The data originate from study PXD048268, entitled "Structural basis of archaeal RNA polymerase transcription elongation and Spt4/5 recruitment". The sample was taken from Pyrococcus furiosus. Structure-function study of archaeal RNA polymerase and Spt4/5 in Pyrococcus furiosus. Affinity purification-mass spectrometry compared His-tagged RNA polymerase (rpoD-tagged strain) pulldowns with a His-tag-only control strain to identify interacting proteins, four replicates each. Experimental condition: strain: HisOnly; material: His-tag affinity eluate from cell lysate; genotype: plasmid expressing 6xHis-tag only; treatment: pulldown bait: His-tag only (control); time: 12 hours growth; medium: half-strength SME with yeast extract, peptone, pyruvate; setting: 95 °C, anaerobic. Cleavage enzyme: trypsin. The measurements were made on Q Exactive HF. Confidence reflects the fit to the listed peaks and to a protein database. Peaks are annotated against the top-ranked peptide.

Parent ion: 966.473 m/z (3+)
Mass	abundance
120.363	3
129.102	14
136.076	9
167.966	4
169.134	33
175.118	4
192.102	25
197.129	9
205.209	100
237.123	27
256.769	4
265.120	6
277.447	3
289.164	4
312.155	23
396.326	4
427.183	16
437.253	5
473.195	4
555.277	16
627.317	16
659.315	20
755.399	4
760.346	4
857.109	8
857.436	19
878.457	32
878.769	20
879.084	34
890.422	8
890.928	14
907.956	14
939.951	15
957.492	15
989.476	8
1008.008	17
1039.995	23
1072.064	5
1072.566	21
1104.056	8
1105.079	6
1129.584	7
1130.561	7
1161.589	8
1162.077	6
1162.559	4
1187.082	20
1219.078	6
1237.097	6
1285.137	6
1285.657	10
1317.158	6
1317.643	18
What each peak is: [(136.08, "immonium Y"), (175.12, "y(1)"), (237.12, "a(2)"), (265.12, "b(2)"), (312.16, "internal-PVD"), (427.18, "internal-PVDD"), (437.25, "y(3)"), (555.28, "internal-PVDDK"), (627.32, "y(10)-CH4SO²⁺"), (659.32, "y(10)²⁺"), (760.35, "y(12)²⁺"), (890.42, "y(14)²⁺"), (890.93, "y(14)²⁺+i"), (907.96, "y(15)-CH4SO²⁺"), (939.95, "y(15)²⁺"), (989.48, "b(17)²⁺"), (1040.00, "b(18)²⁺"), (1072.06, "y(18)-CH4SO²⁺"), (1104.06, "y(18)²⁺"), (1129.58, "y(19)-CH4SO²⁺"), (1161.59, "y(19)²⁺"), (1219.08, "y(20)²⁺"), (1317.16, "y(22)²⁺"), (1317.64, "y(10)")]
Sequences that fit: {"YTPVDDKTVVFISDYSM[Oxidation]TRPEVYR": "99%"}
Mods: oxidation on M17; Matched intensity: 40%; Bond coverage: 12 of 23; From protein: PUA domain-containing protein (PF0071, Q8U4L1)